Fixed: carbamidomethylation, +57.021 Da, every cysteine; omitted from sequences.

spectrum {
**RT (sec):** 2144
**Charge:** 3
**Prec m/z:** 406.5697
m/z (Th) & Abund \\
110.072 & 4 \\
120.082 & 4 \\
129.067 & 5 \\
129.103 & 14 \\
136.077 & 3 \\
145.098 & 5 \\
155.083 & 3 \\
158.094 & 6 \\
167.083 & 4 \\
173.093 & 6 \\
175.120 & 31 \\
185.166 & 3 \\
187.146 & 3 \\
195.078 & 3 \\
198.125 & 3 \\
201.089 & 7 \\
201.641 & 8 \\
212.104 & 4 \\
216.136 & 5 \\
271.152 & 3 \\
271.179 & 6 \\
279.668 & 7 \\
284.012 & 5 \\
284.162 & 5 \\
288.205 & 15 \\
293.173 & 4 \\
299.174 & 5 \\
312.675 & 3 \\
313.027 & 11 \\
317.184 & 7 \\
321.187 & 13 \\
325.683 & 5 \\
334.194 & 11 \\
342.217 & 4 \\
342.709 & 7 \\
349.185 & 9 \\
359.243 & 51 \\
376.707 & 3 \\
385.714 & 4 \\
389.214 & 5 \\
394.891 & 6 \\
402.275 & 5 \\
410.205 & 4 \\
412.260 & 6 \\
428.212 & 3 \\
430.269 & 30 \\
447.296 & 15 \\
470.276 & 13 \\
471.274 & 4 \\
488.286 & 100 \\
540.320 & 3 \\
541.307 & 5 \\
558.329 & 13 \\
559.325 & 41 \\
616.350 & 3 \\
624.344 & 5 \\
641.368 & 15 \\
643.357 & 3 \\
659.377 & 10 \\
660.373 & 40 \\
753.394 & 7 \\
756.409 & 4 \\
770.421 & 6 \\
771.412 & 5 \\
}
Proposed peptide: KSTIQTAEALR (very high)
Modified residues: none | Formula: C51H92N16O18 | Mass error: +8.0 ppm | Intensity explained: 73% | Protein: 6-phosphofructo-2-kinase/fructose-2,6-bisphosphatase 3 (PFKFB3, Q16875) | Protein positions: 302-312 | Protein's organism: Homo sapiens | Neutral mass: 1216.687 Da | Order not shown by the fragments: K1-S2
Marked peaks:
- y1, 175.120
- y2, 288.205
- y3, 359.243
- y4, 488.286
- y5, 559.325
- y6, 660.373
- b2, 216.136
- b3, 317.184
- b4, 430.269
- b5, 558.329
- b5 2+, 279.668
- b6, 659.377
- y1-NH3, 158.094
- y2-NH3, 271.179
- y3-NH3, 342.217
- y4-H2O, 470.276
- y7-H2O, 770.421
- y7-NH3, 771.412
- y7-H2O 2+, 385.714
- b2-H2O, 198.125
- b3-H2O, 299.174
- b4-H2O, 412.260
- b5-H2O, 540.320
- b5-NH3, 541.307
- b5-NH3 2+, 271.152
- b6-H2O, 641.368
- b6-H2O 2+, 321.187
- a4, 402.275
- int TA-CO, 145.098
- int TA-H2O, 155.083
- int TA, 173.093
- int AE, 201.089

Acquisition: Sample from Homo sapiens. Fragmentation: HCD.